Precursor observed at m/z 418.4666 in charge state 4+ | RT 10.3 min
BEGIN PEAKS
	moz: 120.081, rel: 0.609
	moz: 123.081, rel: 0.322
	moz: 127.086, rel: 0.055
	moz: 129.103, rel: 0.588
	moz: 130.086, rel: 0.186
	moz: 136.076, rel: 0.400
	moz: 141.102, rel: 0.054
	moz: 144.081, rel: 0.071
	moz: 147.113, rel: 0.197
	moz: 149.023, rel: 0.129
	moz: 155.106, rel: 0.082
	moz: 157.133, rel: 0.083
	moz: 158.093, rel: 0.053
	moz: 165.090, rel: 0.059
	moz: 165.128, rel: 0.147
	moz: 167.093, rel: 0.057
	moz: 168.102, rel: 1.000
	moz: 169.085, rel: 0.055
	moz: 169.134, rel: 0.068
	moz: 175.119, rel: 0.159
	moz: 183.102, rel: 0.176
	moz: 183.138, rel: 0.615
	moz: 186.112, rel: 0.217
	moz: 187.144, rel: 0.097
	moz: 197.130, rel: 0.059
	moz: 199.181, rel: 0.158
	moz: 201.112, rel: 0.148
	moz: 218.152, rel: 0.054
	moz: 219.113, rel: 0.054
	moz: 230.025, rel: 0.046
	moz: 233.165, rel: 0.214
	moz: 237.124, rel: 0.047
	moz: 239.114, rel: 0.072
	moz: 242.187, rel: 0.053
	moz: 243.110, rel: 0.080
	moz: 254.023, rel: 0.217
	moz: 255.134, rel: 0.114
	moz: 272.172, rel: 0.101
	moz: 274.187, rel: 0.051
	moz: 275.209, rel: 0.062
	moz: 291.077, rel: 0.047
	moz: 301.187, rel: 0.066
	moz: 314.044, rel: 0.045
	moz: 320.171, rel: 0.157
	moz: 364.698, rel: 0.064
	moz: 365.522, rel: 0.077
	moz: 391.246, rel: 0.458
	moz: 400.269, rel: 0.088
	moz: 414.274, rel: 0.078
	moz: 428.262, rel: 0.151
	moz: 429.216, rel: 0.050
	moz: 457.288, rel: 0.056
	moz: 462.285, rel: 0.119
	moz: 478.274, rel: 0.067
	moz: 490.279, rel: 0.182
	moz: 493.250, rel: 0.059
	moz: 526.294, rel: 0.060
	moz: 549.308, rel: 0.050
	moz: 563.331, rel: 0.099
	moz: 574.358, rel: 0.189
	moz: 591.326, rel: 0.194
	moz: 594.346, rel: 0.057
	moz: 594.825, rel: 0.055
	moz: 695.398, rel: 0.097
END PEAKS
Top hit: RVTAYHEAGHALM[+15.9949]AK
Match confidence: very high, 99%
Monoisotopic mass: 1669.8359 Da; Error: +0.9 ppm; Matched intensity: 31%; Bonds covered: 9 of 14; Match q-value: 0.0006; From protein: ATP-dependent zinc metalloprotease FtsH (ftsH, A0A0K2GB75); Residues: 411-425; Species: Nitrospira moscoviensis; Neutral mass: 1669.837 Da
Assignments:
120.08 b2-NH3++
129.10 y1-H2O+
136.08 Y immonium
147.11 y1+
591.33 b5+
130.09 y1-NH3+
428.26 b4+
563.33 a5+
400.27 a4+
414.27 y4-CH4SO+
478.27 y4+
301.19 y3-CH4SO+
364.70 b6++
493.25 b9++
218.15 y2+
429.22 b7++
549.31 y5+

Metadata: Source organism: Nitrospira moscoviensis. Sample conditions: strain: M-1; genome: NZ_CP011801.1; material: cells; medium: NOB mineral salts medium with nitrite; setting: membrane bioreactor, steady state; extract: membrane protein fraction (DDM solubilised). The proteins underwent trypsin digestion. Instrument of acquisition: Q Exactive.